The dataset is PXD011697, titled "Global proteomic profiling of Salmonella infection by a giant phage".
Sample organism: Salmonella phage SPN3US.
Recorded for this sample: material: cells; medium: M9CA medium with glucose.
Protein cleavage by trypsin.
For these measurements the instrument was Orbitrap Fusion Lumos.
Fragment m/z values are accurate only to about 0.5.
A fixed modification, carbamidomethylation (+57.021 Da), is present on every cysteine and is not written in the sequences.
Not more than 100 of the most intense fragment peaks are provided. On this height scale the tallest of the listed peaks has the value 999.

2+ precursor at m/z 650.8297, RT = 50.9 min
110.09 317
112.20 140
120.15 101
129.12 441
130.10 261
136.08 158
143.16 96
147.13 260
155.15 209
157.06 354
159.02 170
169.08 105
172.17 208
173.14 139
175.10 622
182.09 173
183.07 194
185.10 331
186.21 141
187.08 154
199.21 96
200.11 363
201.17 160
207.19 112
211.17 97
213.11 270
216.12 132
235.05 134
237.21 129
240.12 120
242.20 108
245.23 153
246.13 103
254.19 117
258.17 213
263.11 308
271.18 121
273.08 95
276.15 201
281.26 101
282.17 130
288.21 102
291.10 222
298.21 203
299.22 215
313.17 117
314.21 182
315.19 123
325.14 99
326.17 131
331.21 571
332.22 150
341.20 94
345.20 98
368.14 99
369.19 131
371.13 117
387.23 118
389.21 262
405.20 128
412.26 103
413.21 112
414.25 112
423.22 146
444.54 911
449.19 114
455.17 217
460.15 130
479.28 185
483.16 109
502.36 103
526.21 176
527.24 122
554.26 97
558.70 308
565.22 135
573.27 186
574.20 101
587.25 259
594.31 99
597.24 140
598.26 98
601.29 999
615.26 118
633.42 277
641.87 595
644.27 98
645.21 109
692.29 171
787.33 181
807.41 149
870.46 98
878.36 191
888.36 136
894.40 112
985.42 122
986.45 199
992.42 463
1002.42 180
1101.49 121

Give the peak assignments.
y1 at 147.13, y2 at 276.15, y3 at 389.21, y5 at 601.29, y6 at 787.33, y7 at 888.36, y7++ at 444.54, y8 at 1002.42, y9 at 1101.49, b2 at 200.11, b3 at 299.22, b4 at 413.21, y1-H2O at 129.12, y2-H2O at 258.17, y7-H2O at 870.46, y8-NH3 at 985.42, b2-H2O at 182.09, b2-NH3 at 183.07, b3-H2O at 281.26, b3-NH3 at 282.17, b8-H2O at 894.40, a2 at 172.17, a3 at 271.18, precursor-H2O++ at 641.87, Imm-W at 159.02

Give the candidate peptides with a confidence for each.
QAVNTWPDIEK - very strong

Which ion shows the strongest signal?
Assignment for m/z 601.29: y5, i.e. the last 5 residues (PDIEK), charge 1+.

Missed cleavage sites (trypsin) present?
The peptide contains none.

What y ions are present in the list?
y1, y2, y3, y5, y6, y7, y8 and y9.

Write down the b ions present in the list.
b2, b3 and b4.